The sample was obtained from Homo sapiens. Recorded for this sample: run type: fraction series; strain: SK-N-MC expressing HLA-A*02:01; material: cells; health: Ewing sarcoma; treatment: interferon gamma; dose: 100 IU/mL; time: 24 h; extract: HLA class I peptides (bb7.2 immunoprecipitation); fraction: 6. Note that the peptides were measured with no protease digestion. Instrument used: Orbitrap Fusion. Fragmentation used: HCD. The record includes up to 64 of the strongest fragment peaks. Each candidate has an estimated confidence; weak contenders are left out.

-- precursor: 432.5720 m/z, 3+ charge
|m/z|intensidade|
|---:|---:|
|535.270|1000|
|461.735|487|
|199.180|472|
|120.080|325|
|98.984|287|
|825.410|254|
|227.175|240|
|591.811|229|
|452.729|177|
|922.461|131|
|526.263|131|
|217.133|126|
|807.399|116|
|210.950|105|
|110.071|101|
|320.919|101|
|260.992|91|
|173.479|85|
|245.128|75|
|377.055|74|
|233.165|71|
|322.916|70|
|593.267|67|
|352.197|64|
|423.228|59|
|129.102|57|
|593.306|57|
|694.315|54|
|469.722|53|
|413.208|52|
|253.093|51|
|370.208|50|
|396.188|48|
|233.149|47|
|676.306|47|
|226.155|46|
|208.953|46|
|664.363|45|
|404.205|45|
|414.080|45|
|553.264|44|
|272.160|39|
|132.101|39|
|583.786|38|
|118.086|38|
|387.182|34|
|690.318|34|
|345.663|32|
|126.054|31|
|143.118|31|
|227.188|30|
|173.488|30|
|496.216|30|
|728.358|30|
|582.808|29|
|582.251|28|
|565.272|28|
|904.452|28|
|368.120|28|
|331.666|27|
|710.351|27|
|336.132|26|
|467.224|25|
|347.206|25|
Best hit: LLFPPKDDHTL (confident)
Chemical formula: C61H94N14O17
Theoretical neutral mass: 1294.6921 Da
Error: +1.6 ppm
Share of listed intensity explained: 73%
Bond coverage: 8 of 10
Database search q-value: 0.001
Source protein: DNA topoisomerase 2-alpha (TOP2A, P11388)
Precursor neutral mass: 1294.694 Da
Annotated peaks: 110.07 is Imm-H, 120.08 is Imm-F, 132.10 is y(1), 199.18 is a(2), 217.13 is FP-CO internal, 226.16 is PK internal, 227.18 is b(2), 233.15 is y(2), 245.13 is FP internal, 253.09 is DH internal, 352.20 is y(3)-H2O, 368.12 is DDH internal, 370.21 is y(3), 404.21 is y(7)-H2O++, 413.21 is y(7)++, 452.73 is y(8)-H2O++, 461.74 is y(8)++, 467.22 is y(4)-H2O, 496.22 is KDDH internal, 526.26 is y(9)-H2O++, 535.27 is y(9)++, 553.26 is PPKDD internal, 582.25 is y(5)-H2O, 582.81 is b(10)++, 591.81 is y(10)++, 593.27 is PKDDH internal, 690.32 is PPKDDH internal, 694.32 is PKDDHT internal, 710.35 is y(6)-H2O, 728.36 is y(6), 807.40 is y(7)-H2O, 825.41 is y(7), 904.45 is y(8)-H2O, 922.46 is y(8)